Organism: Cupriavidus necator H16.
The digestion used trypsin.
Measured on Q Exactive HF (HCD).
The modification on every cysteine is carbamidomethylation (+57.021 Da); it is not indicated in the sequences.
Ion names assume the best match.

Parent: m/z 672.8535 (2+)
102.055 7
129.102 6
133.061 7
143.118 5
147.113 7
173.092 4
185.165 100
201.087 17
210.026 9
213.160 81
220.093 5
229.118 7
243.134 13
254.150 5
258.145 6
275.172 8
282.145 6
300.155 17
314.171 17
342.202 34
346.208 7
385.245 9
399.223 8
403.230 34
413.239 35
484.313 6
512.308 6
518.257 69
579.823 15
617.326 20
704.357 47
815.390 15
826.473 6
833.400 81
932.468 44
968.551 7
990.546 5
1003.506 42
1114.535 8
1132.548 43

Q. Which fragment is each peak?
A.
m/z 102.055: imm(E)
m/z 129.102: y1-H2O
m/z 147.113: y1
m/z 173.092: internal EA-CO
m/z 185.165: a2
m/z 201.087: internal EA
m/z 213.160: b2
m/z 229.118: internal VE
m/z 243.134: internal LE
m/z 258.145: y2-NH3
m/z 275.172: y2
m/z 282.145: internal EAV-H2O
m/z 300.155: internal EAV
m/z 314.171: internal LEA
m/z 342.202: b3
m/z 346.208: y3
m/z 385.245: a4
m/z 403.230: y4
m/z 413.239: b4
m/z 484.313: a5
m/z 512.308: b5
m/z 518.257: y5
m/z 617.326: y6
m/z 704.357: y7
m/z 815.390: y8-H2O
m/z 833.400: y8
m/z 932.468: y9
m/z 1003.506: y10
m/z 1114.535: y11-H2O
m/z 1132.548: y11

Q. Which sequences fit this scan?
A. VLEAVESVN(+0.98)GAQK
Probability correct: 99%

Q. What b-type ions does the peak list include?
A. b2, b3, b4 and b5.